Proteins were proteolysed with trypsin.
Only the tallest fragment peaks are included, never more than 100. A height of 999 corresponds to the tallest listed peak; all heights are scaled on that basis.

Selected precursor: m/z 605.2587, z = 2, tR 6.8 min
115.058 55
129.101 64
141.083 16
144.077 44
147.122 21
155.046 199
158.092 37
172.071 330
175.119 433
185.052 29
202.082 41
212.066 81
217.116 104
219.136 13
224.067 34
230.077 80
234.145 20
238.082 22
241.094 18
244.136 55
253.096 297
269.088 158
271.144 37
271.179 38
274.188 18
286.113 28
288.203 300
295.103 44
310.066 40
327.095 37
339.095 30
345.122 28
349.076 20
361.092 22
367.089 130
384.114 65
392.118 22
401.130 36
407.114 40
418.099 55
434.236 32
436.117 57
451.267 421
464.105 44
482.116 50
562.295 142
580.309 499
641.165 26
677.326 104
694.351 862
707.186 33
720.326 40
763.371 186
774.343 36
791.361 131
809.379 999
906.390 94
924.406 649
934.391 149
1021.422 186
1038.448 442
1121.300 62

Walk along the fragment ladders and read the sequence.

The 2+ precursor ion, m/z 605.2587, has neutral mass 1208.503 Da.

y ladder, read from the C-terminal end, beginning with water plus a proton (19.018):
y1 175.119: +156.101 = R
y2 288.203: +113.084 = L/I
y3 451.267: +163.064 = Y
y4 580.309: +129.042 = E
y5 694.351: +114.042 = N
y6 809.379: +115.028 = D
y7 924.406: +115.027 = D
y8 1038.448: +114.042 = N
Step from the final y ion to the whole peptide (MH+): 171.06 = maybe G + N; order not shown

b ions in order from the N-terminus, measured from a proton (1.007):
b2 172.071: +171.064 = maybe G + N; order not shown
b3 286.113: +114.042 = N

Result: [171.064]NDDNEYLR, incomplete where a mass is shown. Leu and Ile weigh the same, so both are written L.

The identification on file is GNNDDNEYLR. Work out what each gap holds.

171.064 Da is GN, whose residues add up to 171.064.
Peptide mass: 1208.506 Da (calculated).

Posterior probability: 0.99
Peaks accounted for: 175.12 = y1, 288.20 = y2, 451.27 = y3, 580.31 = y4, 694.35 = y5, 809.38 = y6, 924.41 = y7, 1038.45 = y8, 172.07 = b2, 286.11 = b3, 158.09 = y1-NH3, 271.18 = y2-NH3, 434.24 = y3-NH3, 562.30 = y4-H2O, 677.33 = y5-NH3, 791.36 = y6-H2O, 906.39 = y7-H2O, 1021.42 = y8-NH3, 155.05 = b2-NH3, 269.09 = b3-NH3, 384.11 = b4-NH3, 144.08 = a2, 202.08 = int ND-CO, 230.08 = int ND